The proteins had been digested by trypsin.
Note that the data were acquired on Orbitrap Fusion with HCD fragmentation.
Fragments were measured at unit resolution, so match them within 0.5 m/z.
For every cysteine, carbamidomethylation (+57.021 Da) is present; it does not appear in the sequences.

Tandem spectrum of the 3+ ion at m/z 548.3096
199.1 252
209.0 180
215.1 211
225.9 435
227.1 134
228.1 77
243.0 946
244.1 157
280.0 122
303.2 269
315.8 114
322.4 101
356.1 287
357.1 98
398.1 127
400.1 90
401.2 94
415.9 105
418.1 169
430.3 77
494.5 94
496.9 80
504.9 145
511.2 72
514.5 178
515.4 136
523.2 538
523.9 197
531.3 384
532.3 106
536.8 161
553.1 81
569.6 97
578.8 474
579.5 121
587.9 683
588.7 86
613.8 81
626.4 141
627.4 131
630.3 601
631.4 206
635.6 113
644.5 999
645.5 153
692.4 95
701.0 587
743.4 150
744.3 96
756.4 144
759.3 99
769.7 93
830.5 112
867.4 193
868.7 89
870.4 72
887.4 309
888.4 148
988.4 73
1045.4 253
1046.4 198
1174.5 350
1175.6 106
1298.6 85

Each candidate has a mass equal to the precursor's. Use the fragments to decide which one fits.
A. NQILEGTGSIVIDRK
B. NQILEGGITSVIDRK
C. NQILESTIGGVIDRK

The answer is A.

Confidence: very strong
Marked peaks:
a2	215.1
b2	243.0
y2	303.2
y5++	315.8
b3	356.1
b3 iso1	357.1
b8-H2O++	398.1
y7++	415.9
y3	418.1
y10++	523.2
y4	531.3
y4 iso1	532.3
y11-H2O++	578.8
y11++	587.9
y5	630.3
y5 iso1	631.4
y12++	644.5
y13++	701.0
y6	743.4
y7	830.5
y8-NH3	870.4
y8	887.4
y8 iso1	888.4
y9	988.4
y10	1045.4
y10 iso1	1046.4
y11	1174.5
y11 iso1	1175.6